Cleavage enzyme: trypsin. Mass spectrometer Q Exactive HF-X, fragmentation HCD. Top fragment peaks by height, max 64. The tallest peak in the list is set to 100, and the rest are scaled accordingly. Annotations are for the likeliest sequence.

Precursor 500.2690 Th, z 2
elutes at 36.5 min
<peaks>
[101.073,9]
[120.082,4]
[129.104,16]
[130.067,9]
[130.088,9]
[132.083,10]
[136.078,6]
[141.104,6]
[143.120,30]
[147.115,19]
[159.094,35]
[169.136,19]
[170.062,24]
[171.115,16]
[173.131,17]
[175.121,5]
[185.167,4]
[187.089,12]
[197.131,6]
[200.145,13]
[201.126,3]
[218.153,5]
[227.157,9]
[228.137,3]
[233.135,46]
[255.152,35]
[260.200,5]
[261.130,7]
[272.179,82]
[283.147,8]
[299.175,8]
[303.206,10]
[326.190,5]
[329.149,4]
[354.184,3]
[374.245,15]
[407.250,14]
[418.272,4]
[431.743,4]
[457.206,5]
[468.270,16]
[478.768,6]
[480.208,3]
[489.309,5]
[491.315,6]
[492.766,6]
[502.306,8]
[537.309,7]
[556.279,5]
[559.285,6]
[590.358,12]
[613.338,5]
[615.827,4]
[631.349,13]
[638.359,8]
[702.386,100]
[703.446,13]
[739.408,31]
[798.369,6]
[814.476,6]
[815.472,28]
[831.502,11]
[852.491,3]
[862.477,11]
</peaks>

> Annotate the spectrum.
a2 (233.135), y6 (739.408), y1 (147.115), y1-H2O (129.104), p-CH4SO++ (468.270), y3 (374.245), y1-NH3 (130.088), y5 (638.359), y4 (537.309), b2 (261.130), immonium Y (136.078), b2-CH4SO (197.131), y2 (260.200), y7 (852.491)

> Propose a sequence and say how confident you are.
M(ox)ITTYNLK
Reliability: confident, 99%